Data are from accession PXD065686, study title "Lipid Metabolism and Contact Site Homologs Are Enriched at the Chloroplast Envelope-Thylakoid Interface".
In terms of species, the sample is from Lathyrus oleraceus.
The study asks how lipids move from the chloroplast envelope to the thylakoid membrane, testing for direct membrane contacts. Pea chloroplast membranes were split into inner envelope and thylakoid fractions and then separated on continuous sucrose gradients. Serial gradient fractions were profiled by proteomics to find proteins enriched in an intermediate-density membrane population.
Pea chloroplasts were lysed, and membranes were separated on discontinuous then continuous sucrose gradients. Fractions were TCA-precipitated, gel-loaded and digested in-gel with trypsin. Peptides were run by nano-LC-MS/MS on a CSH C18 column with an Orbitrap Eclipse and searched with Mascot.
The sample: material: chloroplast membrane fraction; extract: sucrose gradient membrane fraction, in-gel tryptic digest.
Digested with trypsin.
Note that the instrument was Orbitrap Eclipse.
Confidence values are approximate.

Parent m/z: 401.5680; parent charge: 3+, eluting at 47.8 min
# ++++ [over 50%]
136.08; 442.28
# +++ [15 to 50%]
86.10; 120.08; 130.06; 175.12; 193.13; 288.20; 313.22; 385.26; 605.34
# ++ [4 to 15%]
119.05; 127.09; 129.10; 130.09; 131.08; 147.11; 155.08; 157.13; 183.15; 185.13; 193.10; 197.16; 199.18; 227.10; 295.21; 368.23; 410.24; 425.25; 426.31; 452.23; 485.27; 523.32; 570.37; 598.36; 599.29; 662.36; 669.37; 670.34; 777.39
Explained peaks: 175.12 (y1 +R), 288.20 (y2 +L), 385.26 (y3 +P), 193.13 (y3²⁺), 442.28 (y4 +G), 605.34 (y5 +Y), 662.36 (y6 +G), 777.39 (y7 +N(+0.98)), 313.22 (b3 +KAI), 426.31 (b4 +I), 598.36 (b6 +N(+0.98)G), 368.23 (y3-NH3), 425.25 (y4-NH3), 295.21 (b3-H2O), 523.32 (b5-H2O), 127.09 (int(GP-CO)), 155.08 (int(GP)), 157.13 (int(AI-CO)), 185.13 (int(AI)), 86.10 (immonium L/I), 136.08 (immonium Y)
Suggested sequence: KAIIN(+0.98)GYGPLR (0.98)
Modifications: deamidation on N5
Elemental formula: C55H91N15O15
Calculated monoisotopic mass: 1201.6819 Da
Precursor mass error: +0.2 ppm
Matched intensity: 75%
Bonds covered: 8 of 10
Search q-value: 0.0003
Protein: Omega-6 fatty acid desaturase (KIW84_040250, A0A9D4X867)
Residues: 337-347
Protein's organism: Pisum sativum
Neutral mass: 1201.682 Da